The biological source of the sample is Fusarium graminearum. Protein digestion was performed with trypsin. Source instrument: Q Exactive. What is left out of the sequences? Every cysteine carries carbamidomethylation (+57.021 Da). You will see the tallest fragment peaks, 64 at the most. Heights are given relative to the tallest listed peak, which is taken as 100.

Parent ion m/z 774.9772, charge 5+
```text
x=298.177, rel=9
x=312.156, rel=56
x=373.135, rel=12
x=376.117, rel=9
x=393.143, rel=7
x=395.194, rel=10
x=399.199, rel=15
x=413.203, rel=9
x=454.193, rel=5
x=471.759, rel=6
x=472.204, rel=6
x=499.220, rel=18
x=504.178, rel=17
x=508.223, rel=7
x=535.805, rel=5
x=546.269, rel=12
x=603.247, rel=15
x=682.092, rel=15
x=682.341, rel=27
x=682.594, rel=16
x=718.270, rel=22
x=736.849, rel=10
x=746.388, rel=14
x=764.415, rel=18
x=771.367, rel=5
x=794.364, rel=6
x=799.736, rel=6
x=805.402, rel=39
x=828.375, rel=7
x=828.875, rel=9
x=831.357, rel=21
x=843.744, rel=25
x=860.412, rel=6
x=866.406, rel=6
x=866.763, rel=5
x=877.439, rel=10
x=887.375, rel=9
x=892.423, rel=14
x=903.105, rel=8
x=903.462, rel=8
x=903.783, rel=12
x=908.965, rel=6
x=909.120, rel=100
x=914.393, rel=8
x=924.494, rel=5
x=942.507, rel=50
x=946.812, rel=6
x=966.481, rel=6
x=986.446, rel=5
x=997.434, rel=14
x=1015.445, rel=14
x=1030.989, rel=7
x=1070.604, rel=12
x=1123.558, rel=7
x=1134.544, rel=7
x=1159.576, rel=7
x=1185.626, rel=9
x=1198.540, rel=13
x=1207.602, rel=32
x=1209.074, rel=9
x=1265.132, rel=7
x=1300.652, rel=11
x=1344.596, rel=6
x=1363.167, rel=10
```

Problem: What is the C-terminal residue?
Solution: The residue is lysine (K).

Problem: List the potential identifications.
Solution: MDEQVDLTTIPVDPAGKEDSSDVKDDKPVTVFHDK
ID confidence: confident

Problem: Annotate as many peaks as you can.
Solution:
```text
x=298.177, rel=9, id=int(PVT)
x=312.156, rel=56, id=int(PVD)
x=373.135, rel=12, id=int(DEQ)
x=376.117, rel=9, id=b3
x=393.143, rel=7, id=unassigned
x=395.194, rel=10, id=unassigned
x=399.199, rel=15, id=y3
x=413.203, rel=9, id=unassigned
x=454.193, rel=5, id=unassigned
x=471.759, rel=6, id=y8++
x=472.204, rel=6, id=int(DEQV)
x=499.220, rel=18, id=unassigned
x=504.178, rel=17, id=b4
x=508.223, rel=7, id=unassigned
x=535.805, rel=5, id=y9++
x=546.269, rel=12, id=y4
x=603.247, rel=15, id=b5
x=682.092, rel=15, id=unassigned
x=682.341, rel=27, id=unassigned
x=682.594, rel=16, id=unassigned
x=718.270, rel=22, id=b6
x=736.849, rel=10, id=unassigned
x=746.388, rel=14, id=y6
x=764.415, rel=18, id=y13++
x=771.367, rel=5, id=unassigned
x=794.364, rel=6, id=unassigned
x=799.736, rel=6, id=unassigned
x=805.402, rel=39, id=y22+++
x=828.375, rel=7, id=unassigned
x=828.875, rel=9, id=unassigned
x=831.357, rel=21, id=b7
x=843.744, rel=25, id=y23+++
x=860.412, rel=6, id=unassigned
x=866.406, rel=6, id=unassigned
x=866.763, rel=5, id=unassigned
x=877.439, rel=10, id=unassigned
x=887.375, rel=9, id=unassigned
x=892.423, rel=14, id=unassigned
x=903.105, rel=8, id=unassigned
x=903.462, rel=8, id=unassigned
x=903.783, rel=12, id=unassigned
x=908.965, rel=6, id=y16++
x=909.120, rel=100, id=y25+++
x=914.393, rel=8, id=b8-H2O
x=924.494, rel=5, id=y8-H2O
x=942.507, rel=50, id=y8
x=946.812, rel=6, id=y26+++
x=966.481, rel=6, id=y17++
x=986.446, rel=5, id=unassigned
x=997.434, rel=14, id=unassigned
x=1015.445, rel=14, id=b9-H2O
x=1030.989, rel=7, id=y18++
x=1070.604, rel=12, id=y9
x=1123.558, rel=7, id=y20++
x=1134.544, rel=7, id=unassigned
x=1159.576, rel=7, id=unassigned
x=1185.626, rel=9, id=y10
x=1198.540, rel=13, id=unassigned
x=1207.602, rel=32, id=y22++
x=1209.074, rel=9, id=unassigned
x=1265.132, rel=7, id=unassigned
x=1300.652, rel=11, id=y11
x=1344.596, rel=6, id=unassigned
x=1363.167, rel=10, id=y25++
```